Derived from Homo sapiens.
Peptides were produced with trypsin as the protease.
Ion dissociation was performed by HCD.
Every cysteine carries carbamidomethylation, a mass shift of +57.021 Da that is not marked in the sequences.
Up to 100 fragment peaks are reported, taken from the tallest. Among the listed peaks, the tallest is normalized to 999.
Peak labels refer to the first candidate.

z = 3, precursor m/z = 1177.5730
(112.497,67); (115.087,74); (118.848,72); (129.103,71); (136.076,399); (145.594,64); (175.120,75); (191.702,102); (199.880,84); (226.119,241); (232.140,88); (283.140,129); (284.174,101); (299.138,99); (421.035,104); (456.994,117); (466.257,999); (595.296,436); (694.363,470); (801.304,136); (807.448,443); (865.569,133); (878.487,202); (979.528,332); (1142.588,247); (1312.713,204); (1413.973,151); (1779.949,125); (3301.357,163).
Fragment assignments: y4 (466.257) | y6 (694.363) | y7 (807.448) | y5 (595.296) | imm Y (136.076) | y9 (979.528) | y10 (1142.588) | int(PQ) (226.119) | y12 (1312.713) | y8 (878.487) | int(PAN) (283.140) | y2 (232.140) | y1 (175.120)
Top hit: LDPQCWGVNVQPYSGSPANFAVYTALVEPHGR with an M+1 precursor
Chance of being right: 90%
Calculated mass: 3528.6885 Da; From protein: Serine hydroxymethyltransferase, cytosolic (SHMT1, P34896); Residues: 106-137; Observed mass: 3529.697 Da (M+1 peak)